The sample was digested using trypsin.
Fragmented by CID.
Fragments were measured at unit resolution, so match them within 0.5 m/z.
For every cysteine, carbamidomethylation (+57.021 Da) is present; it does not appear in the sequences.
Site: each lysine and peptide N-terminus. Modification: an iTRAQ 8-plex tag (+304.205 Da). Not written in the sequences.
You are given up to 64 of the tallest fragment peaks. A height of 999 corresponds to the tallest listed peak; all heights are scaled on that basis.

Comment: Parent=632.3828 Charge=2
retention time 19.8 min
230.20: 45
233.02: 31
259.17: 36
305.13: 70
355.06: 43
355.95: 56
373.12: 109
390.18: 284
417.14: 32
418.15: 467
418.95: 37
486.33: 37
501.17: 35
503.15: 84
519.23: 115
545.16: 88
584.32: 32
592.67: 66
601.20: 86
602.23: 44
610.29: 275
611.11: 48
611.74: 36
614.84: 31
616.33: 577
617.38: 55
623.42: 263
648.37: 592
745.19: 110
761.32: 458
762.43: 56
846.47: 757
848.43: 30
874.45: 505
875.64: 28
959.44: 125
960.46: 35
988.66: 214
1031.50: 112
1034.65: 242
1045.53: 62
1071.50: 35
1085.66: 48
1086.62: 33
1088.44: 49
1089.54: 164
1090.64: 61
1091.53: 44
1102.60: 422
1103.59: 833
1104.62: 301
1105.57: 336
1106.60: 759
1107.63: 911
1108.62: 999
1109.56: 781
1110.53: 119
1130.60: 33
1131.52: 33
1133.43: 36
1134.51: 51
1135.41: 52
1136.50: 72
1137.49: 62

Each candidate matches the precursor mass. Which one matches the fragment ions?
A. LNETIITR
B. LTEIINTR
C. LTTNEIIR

LTEIINTR, candidate B.

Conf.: confident, 99%
Ion assignments:
m/z 846.47: y7
m/z 648.37: b3
m/z 616.33: y5
m/z 874.45: b5
m/z 418.15: b1
m/z 761.32: b4
m/z 390.18: y3 or a1
m/z 623.42: p-H2O^2+
m/z 988.66: b6
m/z 1089.54: b7
m/z 519.23: b2
m/z 745.19: y6
m/z 373.12: y3-NH3 or y6^2+
m/z 503.15: y4
m/z 1090.64: b7 13C
m/z 762.43: b4 13C
m/z 617.38: y5 13C
m/z 418.95: b1 13C
m/z 259.17: y2-NH3
m/z 1071.50: b7-H2O
m/z 501.17: b2-H2O
m/z 875.64: b5 13C